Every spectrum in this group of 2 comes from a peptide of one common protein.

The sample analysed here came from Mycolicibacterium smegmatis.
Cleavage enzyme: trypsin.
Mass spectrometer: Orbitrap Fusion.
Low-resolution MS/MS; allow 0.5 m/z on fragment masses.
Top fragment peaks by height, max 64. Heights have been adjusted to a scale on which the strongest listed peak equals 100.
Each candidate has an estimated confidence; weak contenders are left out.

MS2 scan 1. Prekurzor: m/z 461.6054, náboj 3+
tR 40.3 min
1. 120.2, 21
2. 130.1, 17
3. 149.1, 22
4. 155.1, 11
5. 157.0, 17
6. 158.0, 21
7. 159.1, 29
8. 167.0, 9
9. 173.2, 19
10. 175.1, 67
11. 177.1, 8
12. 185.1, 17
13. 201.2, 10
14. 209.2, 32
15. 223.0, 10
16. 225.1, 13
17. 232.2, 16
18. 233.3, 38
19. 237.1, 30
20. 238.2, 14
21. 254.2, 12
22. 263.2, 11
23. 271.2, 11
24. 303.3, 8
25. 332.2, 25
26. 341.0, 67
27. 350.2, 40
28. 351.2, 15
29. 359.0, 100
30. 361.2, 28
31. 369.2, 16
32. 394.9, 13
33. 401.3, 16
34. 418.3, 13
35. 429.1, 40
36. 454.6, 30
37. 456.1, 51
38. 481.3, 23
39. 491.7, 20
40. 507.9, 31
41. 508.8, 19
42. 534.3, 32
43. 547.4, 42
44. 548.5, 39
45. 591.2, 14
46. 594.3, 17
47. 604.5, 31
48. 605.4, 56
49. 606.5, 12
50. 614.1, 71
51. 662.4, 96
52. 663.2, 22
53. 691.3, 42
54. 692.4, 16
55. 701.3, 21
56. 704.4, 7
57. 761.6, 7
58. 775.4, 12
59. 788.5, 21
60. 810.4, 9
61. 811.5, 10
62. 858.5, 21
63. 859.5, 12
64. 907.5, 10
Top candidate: RPDRPGVGFLLR
Chance of being right: 0.99
Ion assignments: 120.2 imm(F), 175.1 y1+, 185.1 b3++, 237.1 b2-NH3+, 254.2 b2+, 263.2 b4++, 271.2 y2-NH3+, 369.2 b3+, 401.3 y3+, 418.3 b8++, 491.7 b9++, 507.9 y9++, 605.4 y5+, 606.5 y5+ isotope, 614.1 y11++, 704.4 y6+, 761.6 y7+, 858.5 y8+, 859.5 y8+ isotope

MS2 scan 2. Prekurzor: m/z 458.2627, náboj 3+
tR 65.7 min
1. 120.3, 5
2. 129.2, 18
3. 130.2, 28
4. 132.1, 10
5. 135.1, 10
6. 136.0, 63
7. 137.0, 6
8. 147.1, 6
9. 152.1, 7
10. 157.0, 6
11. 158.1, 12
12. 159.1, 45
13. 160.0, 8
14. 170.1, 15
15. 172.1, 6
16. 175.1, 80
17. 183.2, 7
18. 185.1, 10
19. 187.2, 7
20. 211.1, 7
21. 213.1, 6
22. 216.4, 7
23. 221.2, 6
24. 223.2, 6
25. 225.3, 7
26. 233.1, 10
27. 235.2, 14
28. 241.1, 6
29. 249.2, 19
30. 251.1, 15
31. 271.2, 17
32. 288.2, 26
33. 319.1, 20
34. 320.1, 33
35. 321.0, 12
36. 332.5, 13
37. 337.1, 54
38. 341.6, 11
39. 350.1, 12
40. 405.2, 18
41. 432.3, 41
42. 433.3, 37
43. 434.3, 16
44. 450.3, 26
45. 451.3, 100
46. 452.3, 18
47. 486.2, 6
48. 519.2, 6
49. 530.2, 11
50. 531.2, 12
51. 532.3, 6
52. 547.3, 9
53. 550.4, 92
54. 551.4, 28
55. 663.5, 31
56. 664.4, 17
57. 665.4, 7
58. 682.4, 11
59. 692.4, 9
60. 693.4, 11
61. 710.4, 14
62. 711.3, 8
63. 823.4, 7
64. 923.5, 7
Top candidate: QAHLPYLVYLR
Chance of being right: 0.99
Ion assignments: 136.0 imm(Y), 172.1 a2+, 175.1 y1+, 183.2 b2-NH3+, 271.2 y2-NH3+, 288.2 y2+, 319.1 b3-H2O+, 320.1 b3-NH3+, 332.5 y5++, 337.1 b3+, 432.3 b4-H2O+, 450.3 b4+, 451.3 y3+, 452.3 y3+ isotope, 547.3 b5+, 550.4 y4+, 551.4 y4+ isotope, 663.5 y5+, 664.4 y5+ isotope, 692.4 b6-H2O+, 693.4 b6-NH3+, 710.4 b6+, 711.3 b6+ isotope, 823.4 b7+, 923.5 y7+

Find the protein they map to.
Carboxyltransferase subunit of acetyl-CoA carboxylase (accD3, I7G8E8).

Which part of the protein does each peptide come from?
QAHLPYLVYLR (133-143), RPDRPGVGFLLR (251-262).

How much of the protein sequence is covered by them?
Together they cover 23 out of 489 residues (5%).